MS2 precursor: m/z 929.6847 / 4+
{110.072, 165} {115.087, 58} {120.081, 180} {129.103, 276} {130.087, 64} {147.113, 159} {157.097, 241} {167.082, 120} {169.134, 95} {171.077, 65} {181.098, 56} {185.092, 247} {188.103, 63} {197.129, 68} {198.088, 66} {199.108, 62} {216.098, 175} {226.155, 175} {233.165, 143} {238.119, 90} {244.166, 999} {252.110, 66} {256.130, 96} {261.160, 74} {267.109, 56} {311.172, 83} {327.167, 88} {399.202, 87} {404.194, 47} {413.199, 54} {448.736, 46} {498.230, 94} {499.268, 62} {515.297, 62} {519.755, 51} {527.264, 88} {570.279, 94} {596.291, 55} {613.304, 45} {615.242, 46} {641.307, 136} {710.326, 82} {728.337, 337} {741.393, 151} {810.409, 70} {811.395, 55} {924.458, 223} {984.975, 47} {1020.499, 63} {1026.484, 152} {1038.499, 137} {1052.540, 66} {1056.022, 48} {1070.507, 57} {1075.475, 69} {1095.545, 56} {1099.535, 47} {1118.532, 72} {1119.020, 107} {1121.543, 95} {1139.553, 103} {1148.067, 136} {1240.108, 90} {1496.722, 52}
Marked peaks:
147.11	y1 +K
244.17	y2 +P
515.30	y4 +RD
741.39	y6 +PE
261.16	b2 +IF
527.26	b4 +EH
641.31	b5 +N
728.34	b6 +S
413.20	b7 2+ +P
924.46	b8 +V
1038.50	b9 +N
519.76	b9 2+
1139.55	b10 +T
570.28	b10 2+
129.10	y1-H2O
130.09	y1-NH3
226.16	y2-H2O
810.41	y7-H3PO4
1052.54	y9-H3PO4
984.98	y17-H3PO4 2+
1056.02	y19-H3PO4 2+
1099.54	y20-H3PO4 2+
1148.07	y21-H3PO4 2+
1240.11	y23-H3PO4 2+
710.33	b6-H2O
404.19	b7-H2O 2+
1020.50	b9-H2O
1121.54	b10-H2O
233.17	a2
499.27	a4
157.10	int. SP-CO
167.08	int. SP-H2O
169.13	int. PV-CO
181.10	int. TP-H2O
185.09	int. SP
188.10	int. NT-CO
197.13	int. PV
198.09	int. NT-H2O
199.11	int. TP
216.10	int. NT
238.12	int. PSA-H2O
252.11	int. HN
256.13	int. PSA
267.11	int. EH
311.17	int. PVN
327.17	int. PSAA
498.23	int. PERD
110.07	Imm-H
120.08	Imm-F
Sequence: IFEHNSPVNTPSPSAATEEISKNDLES[Phospho]PERDPK (0.98)
Molecular formula: C155H244N43O61P; Monoisotopic mass: 3714.7050 Da; Precursor mass error: +1.3 ppm; Measured neutral mass: 3714.710 Da

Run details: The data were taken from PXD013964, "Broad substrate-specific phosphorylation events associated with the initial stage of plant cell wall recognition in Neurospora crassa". The sample comes from Neurospora crassa. Conditions of this sample: strain: FGSC 2489; genotype: wild type; medium: Vogel's salts, pre-grown on 2% sucrose; treatment: D-xylose; dose: 2 mM; time: 2 minute; extract: IMAC phosphopeptide enrichment. Digestion: trypsin. Note that the instrument was Q Exactive.